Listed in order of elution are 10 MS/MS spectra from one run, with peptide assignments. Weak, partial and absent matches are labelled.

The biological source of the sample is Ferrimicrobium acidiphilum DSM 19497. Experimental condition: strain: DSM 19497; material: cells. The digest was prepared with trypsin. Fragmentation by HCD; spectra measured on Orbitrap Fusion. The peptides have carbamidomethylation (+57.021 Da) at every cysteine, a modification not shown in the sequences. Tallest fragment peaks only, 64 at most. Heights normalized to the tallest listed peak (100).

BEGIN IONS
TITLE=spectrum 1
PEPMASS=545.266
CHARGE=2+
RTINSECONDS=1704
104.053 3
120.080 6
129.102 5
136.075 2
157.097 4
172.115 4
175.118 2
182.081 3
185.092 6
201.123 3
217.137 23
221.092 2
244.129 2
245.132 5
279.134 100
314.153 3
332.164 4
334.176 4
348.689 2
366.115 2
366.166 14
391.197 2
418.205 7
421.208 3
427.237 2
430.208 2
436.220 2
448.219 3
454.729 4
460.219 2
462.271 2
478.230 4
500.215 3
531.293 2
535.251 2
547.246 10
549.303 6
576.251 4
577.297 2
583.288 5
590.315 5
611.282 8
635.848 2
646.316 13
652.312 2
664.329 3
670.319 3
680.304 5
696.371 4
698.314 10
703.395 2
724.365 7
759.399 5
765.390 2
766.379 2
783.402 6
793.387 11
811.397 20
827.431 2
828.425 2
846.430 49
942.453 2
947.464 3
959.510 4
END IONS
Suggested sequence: FDKGYISPY
Match probability: 50%
Close rivals: FDKGYLSPY - 50%
Mass alone cannot separate the I and L versions.
Labelled peaks (top candidate): 279.134 is y2, 811.397 is b7, 366.166 is y3, 793.387 is b7-H2O, 611.282 is b5, 724.365 is b6, 185.092 is internal-SP, 783.402 is a7, 120.080 is Imm-F, 583.288 is a5, 334.176 is internal-GYI, 157.097 is internal-SP-CO, 696.371 is a6, 454.729 is b8++, 182.081 is y1, 421.208 is internal-GYIS, 448.219 is b4, 201.123 is internal-IS, 136.075 is Imm-Y, 462.271 is internal-KGYI, 391.197 is b3, 430.208 is b4-H2O, 244.129 is internal-DK, 942.453 is y8, 827.431 is y7, 221.092 is internal-GY

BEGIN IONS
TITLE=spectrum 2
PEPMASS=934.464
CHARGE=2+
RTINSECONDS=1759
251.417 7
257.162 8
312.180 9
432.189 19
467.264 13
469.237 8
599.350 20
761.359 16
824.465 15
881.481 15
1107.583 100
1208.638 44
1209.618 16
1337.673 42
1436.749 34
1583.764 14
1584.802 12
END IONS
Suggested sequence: GGAVM(ox)VETPEGPQPVEVR
Match probability: 90%
Labelled peaks: 1107.583 is y10, 1208.638 is y11, 1337.673 is y12, 1436.749 is y13, 599.350 is y5, 432.189 is b5, 761.359 is b8, 881.481 is y8, 824.465 is y7, 1583.764 is y14, 467.264 is b6-CH4SO, 257.162 is y2-NH3

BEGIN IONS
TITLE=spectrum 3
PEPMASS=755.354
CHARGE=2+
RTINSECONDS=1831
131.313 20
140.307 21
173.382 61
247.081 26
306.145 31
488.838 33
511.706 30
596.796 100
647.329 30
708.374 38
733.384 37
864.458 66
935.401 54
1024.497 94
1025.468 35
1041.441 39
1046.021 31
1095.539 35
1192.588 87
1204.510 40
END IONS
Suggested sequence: TDTPACGVSLGFER
Match probability: 90%
Labelled peaks: 596.796 is y11++, 1024.497 is y9, 1192.588 is y11, 864.458 is y8, 708.374 is y6, 1095.539 is y10, 647.329 is y12++

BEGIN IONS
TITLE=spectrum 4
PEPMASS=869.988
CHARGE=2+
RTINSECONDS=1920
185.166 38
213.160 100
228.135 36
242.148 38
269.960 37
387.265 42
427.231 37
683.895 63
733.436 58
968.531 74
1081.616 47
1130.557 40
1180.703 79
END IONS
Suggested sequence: LVVQGVDKELVGQVAAN
Match probability: 65%
Labelled peaks: 213.160 is b2, 1180.703 is b11, 968.531 is b9, 1081.616 is b10, 185.166 is a2, 242.148 is internal-VAA, 228.135 is internal-VQ

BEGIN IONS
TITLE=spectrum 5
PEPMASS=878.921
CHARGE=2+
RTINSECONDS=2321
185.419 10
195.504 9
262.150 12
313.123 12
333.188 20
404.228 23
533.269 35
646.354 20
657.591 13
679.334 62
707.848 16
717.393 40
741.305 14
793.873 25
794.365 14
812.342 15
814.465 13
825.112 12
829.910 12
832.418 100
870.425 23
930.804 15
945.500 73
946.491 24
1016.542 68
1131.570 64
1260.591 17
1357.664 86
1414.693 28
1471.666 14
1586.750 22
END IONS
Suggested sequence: VADGGPEDAIDALEAASR
Match probability: 99%
Labelled peaks: 832.418 is y8, 1357.664 is y13, 945.500 is y9, 1016.542 is y10, 1131.570 is y11, 679.334 is y13++, 717.393 is y7, 533.269 is y5, 1414.693 is y14, 793.873 is y16++, 870.425 is precursor-NH3++, 404.228 is y4, 1586.750 is y16, 646.354 is y6, 333.188 is y3, 1260.591 is y12, 707.848 is y14++, 812.342 is b9, 741.305 is b8, 262.150 is y2

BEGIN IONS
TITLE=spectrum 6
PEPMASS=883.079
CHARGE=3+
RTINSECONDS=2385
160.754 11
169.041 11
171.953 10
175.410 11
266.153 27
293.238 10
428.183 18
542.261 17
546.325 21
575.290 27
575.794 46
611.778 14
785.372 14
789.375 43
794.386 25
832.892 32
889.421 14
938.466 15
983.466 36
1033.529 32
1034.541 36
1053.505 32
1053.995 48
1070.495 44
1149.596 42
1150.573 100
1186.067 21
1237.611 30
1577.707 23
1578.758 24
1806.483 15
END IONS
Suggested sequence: FEPPAPTGWSPDQ(deam)SPDDYISAQLK
Match probability: 15%
Close rivals: FEPPAPTGWSPDQSPDDYISAQ(deam)LK - 10%
These differ only in where the modification sits.
Labelled peaks (top candidate): 1070.495 is b10, 789.375 is y14++, 1149.596 is y10, 983.466 is b9, 832.892 is y15++, 1053.505 is y19++, 266.153 is internal-PPA, 575.290 is y10++, 1577.707 is y14, 1186.067 is y22++, 546.325 is y5, 542.261 is b5

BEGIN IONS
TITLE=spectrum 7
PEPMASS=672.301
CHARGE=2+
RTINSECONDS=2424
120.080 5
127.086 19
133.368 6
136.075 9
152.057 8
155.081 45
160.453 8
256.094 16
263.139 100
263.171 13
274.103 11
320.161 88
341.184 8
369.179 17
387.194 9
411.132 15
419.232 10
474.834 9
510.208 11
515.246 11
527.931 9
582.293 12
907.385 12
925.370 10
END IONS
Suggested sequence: DASLQSCYVGPF
Match probability: 99%
Labelled peaks: 263.139 is y2, 320.161 is y3, 155.081 is internal-GP, 127.086 is internal-GP-CO, 369.179 is b4-H2O, 256.094 is b3-H2O, 411.132 is internal-SCY, 582.293 is y5, 274.103 is b3, 515.246 is b5, 925.370 is b8, 419.232 is y4, 136.075 is Imm-Y, 120.080 is Imm-F

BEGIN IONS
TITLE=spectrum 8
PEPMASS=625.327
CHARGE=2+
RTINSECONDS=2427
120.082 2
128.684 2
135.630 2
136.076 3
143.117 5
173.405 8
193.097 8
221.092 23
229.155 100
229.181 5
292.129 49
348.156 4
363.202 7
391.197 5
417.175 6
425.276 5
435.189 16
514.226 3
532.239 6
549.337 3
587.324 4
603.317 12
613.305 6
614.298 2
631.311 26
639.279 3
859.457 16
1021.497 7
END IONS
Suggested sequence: GYAVPSYSPVPL
Match probability: 85%
Labelled peaks: 229.155 is y2, 292.129 is b3, 631.311 is internal-PSYSPV, 221.092 is b2, 859.457 is y8, 435.189 is internal-PSYS, 193.097 is a2, 363.202 is a4, 1021.497 is b10, 532.239 is internal-PSYSP, 391.197 is b4, 425.276 is y4, 348.156 is internal-PSY, 136.076 is Imm-Y

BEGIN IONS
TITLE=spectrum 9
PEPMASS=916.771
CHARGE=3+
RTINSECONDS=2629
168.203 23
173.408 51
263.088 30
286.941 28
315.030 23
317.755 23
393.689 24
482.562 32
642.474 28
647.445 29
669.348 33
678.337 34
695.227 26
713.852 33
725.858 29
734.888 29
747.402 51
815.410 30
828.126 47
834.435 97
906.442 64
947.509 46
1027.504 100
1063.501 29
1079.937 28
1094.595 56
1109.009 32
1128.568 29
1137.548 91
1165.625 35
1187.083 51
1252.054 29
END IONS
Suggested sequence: IAHDTDRDFILEADQALEYGVIDE
Match probability: 90%
Labelled peaks: 1027.504 is b18++, 1137.548 is b20++, 906.442 is b16++, 1187.083 is b21++, 713.852 is b12++, 263.088 is y2

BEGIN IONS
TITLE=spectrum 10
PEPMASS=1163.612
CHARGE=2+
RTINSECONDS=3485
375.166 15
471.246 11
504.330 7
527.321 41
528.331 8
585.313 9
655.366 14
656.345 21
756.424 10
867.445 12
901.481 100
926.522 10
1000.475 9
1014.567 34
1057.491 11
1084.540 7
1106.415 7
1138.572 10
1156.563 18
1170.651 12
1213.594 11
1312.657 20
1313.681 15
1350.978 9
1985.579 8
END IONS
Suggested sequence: DLLELATEDGVGVIPYNPIAGGL
Match probability: 90%
Labelled peaks: 901.481 is y9, 527.321 is y6, 1014.567 is y10, 1312.657 is b13, 1156.563 is b11, 375.166 is internal-PYN, 655.366 is b6, 867.445 is b8-H2O, 1170.651 is y12, 1057.491 is b10, 1213.594 is b12, 471.246 is b4, 1138.572 is b11-H2O, 756.424 is b7, 1000.475 is b9